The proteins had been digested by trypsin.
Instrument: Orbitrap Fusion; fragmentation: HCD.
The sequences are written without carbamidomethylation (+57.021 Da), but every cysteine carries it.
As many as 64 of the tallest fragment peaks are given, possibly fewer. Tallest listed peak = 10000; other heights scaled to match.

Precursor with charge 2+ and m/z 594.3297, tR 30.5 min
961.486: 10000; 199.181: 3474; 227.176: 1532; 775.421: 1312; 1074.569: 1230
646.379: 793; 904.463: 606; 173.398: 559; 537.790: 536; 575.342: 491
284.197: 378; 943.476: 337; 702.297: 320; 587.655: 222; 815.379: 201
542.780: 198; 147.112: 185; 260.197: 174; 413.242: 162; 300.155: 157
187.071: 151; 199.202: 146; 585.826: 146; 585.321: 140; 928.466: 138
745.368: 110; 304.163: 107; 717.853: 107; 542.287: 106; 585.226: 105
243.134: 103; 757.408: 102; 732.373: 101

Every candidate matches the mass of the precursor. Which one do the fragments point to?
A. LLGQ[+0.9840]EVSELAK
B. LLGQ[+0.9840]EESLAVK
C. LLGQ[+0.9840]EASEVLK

C; LLGQ[+0.9840]EASEVLK.

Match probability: 0.99
Fragment annotation: 147.11 (y1), 260.20 (y2), 575.34 (y5), 646.38 (y6), 775.42 (y7), 904.46 (y8), 961.49 (y9), 1074.57 (y10), 537.79 (y10++), 227.18 (b2), 284.20 (b3), 413.24 (b4), 542.29 (b5), 928.47 (b9), 757.41 (y7-H2O), 943.48 (y9-H2O), 199.18 (a2), 585.32 (prec-H2O++), 187.07 (GQ[+0.9840] internal), 300.16 (LGQ[+0.9840] internal), 585.83 (prec-H2O++ iso1)